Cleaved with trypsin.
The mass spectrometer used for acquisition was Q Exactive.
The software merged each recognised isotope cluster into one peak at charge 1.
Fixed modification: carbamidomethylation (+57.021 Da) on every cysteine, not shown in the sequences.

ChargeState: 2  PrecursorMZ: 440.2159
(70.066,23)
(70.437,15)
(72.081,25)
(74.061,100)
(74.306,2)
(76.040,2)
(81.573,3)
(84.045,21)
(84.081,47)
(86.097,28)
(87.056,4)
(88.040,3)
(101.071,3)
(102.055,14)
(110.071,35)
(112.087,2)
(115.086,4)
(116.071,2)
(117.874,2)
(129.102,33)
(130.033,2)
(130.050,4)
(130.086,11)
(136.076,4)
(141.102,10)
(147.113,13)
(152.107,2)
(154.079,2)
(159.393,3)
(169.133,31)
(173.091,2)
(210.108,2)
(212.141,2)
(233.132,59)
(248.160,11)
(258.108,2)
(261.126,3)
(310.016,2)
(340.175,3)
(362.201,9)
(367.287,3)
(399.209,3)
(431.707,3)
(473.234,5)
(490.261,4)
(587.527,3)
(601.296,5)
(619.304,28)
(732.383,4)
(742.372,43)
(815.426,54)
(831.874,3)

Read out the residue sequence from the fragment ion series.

The precursor, m/z 440.2159 with charge state 2+, has neutral mass 878.417 Da.

y ladder (C-terminus first), start = water + proton (19.018):
y1 147.113: +128.095 = K
y2 248.160: +101.047 = T
y3 362.201: +114.041 = N
y4 490.261: +128.060 = Q
y5 619.304: +129.043 = E
y6 732.383: +113.079 = L/I
The whole peptide (MH+) lies 147.04 above the last y ion, matching M(+15.99)

The matching sequence is M[Oxidation]IEQNTK, which has a calculated mass of 878.417 Da. Telling L from I takes more than these masses.

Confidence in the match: 99%
Annotation: {"Imm-T": 74.061, "Imm-E-H2O": 84.045, "Imm-K-NH3": 84.081, "Imm-L/I": 86.097, "Imm-N": 87.056, "Imm-Q": 101.071, "Imm-E": 102.055, "y1-H2O": 129.102, "y1-NH3": 130.086, "y1": 147.113, "a2": 233.132, "y2": 248.160, "b2": 261.126, "y3": 362.201, "precursor-NH3 2+": 431.707, "y4-NH3": 473.234, "y4": 490.261, "y5-H2O": 601.296, "y5": 619.304, "y6": 732.383}